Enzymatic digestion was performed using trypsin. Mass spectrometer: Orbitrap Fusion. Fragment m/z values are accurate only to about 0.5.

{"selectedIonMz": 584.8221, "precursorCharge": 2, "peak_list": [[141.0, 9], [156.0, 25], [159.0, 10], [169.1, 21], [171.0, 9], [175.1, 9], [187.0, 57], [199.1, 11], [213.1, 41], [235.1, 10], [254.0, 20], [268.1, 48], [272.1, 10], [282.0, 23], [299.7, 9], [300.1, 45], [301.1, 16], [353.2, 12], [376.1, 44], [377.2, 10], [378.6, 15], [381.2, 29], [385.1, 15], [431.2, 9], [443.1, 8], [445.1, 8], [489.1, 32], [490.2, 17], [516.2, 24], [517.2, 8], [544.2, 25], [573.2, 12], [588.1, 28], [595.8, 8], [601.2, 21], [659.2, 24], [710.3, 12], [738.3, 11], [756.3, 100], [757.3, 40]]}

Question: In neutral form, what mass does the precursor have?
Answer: Result 1167.630 Da; calc: (m/z − 1.00728) × 2.

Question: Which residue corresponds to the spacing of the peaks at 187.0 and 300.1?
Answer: It works out to 113.1, which fits leucine or isoleucine (L/I) (residue mass 113.1).

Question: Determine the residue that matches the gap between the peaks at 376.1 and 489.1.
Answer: With a residue mass of 113.1, leucine or isoleucine (L/I) matches the gap of 113.0.

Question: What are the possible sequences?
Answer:
1. EGLIPAVLYGH, probability 99%

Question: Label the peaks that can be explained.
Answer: 756.3 y7+; 187.0 b2+; 300.1 b3+; 376.1 y3+; 213.1 y2+; 757.3 y7+ 13C; 489.1 y4+; 588.1 y5+; 156.0 y1+; 659.2 y6+; 282.0 b3-H2O+; 169.1 b2-H2O+; 385.1 a4+; 377.2 y3+ 13C; 272.1 a3+; 159.0 a2+

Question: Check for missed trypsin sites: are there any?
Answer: Zero missed sites.

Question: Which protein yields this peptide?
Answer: LSU ribosomal protein L25P (Tery_3283, Q10ZC9), residues 22 to 32.

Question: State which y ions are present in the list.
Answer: y1, y2, y3, y4, y5, y6 and y7.